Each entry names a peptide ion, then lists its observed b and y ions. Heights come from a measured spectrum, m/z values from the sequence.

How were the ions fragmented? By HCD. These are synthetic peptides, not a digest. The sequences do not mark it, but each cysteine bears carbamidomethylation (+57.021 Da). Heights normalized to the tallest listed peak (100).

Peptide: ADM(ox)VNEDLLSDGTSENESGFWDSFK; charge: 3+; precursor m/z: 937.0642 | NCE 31
147.113 45 y1+
187.071 4 b2+
334.107 26 b3+
381.213 5 y3+
433.175 6 b4+
496.240 100 y4+
547.218 21 b5+
676.261 23 b6+
682.320 30 y5+
791.288 34 b7+
829.388 4 y6+
886.409 45 y7+
904.372 9 b8+
973.441 100 y8+
1102.484 19 y9+
1219.515 26 b11+

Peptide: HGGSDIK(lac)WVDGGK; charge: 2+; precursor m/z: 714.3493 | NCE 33
147.113 62 y1+
195.088 73 b2+
204.134 33 y2+
252.109 10 b3+
261.156 100 y3+
339.141 8 b4+
376.183 71 y4+
384.188 11 b7++
454.168 37 b5+
475.251 39 y5+
567.252 35 b6+
584.275 19 b10++
661.330 55 y6+
767.368 63 b7+
861.446 33 y7+
953.448 37 b8+
974.531 11 y8+
1052.516 24 b9+
1167.543 28 b10+
1224.564 9 b11+
1233.611 22 y11+
1290.632 54 y12+

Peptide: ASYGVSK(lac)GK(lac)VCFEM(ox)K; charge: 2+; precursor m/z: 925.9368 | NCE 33
147.113 13 y1+
159.076 9 b2+
294.148 40 y2+
322.140 6 b3+
379.161 64 b4+
423.191 15 y3+
478.230 9 b5+
570.259 30 y4+
1022.515 100 b9+
1086.496 16 y8+
1529.734 6 y12+

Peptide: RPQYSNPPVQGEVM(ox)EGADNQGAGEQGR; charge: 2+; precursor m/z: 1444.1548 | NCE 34
254.161 18 b2+
360.199 14 y3+
746.358 32 b6+
916.423 100 y9+
1159.509 13 y12+

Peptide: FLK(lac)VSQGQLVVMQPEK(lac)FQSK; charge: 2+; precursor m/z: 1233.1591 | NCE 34
147.113 6 y1+
261.160 11 b2+
362.203 8 y3+
461.276 86 b3+
509.272 22 y4+
560.344 10 b4+
709.388 16 y5+
935.483 100 y7+
1073.599 10 b9+
1194.582 24 y9+
1293.651 24 y10+
1392.719 8 y11+
1505.803 9 y12+
1690.883 8 y14+

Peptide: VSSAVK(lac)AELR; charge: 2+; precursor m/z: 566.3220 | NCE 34
175.119 19 y1+
187.108 19 b2+
274.140 3 b3+
288.203 22 y2+
344.703 9 y5++
345.177 13 b4+
394.237 15 y6++
417.246 12 y3+
429.756 3 y7++
444.245 3 b5+
473.272 1 y8++
488.283 54 y4+
688.399 100 y5+
787.467 60 y6+
858.504 34 y7+
945.536 75 y8+
1032.568 57 y9+

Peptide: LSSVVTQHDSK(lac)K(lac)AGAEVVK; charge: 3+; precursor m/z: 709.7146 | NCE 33
147.113 33 y1+
173.128 66 y3++
201.123 55 b2+
246.181 41 y2+
288.155 14 b3+
345.250 20 y3+
387.224 12 b4+
437.256 4 y8++
474.292 16 y4+
486.292 2 b5+
537.314 6 y9++
545.329 11 y5+
602.351 61 y6+
627.820 5 b11++
673.388 76 y7+
706.873 64 y12++
770.902 8 y13++
791.907 5 b14++
821.426 78 y14++
870.960 100 y15++
873.504 42 y8+
920.494 19 y16++
964.010 61 y17++
967.484 8 b9+
1007.526 45 y18++
1054.516 13 b10+
1073.620 12 y9+
1160.652 26 y10+
1254.632 19 b11+
1275.679 46 y11+
1412.738 42 y12+
1540.797 6 y13+
1582.807 5 b14+
1641.844 7 y14+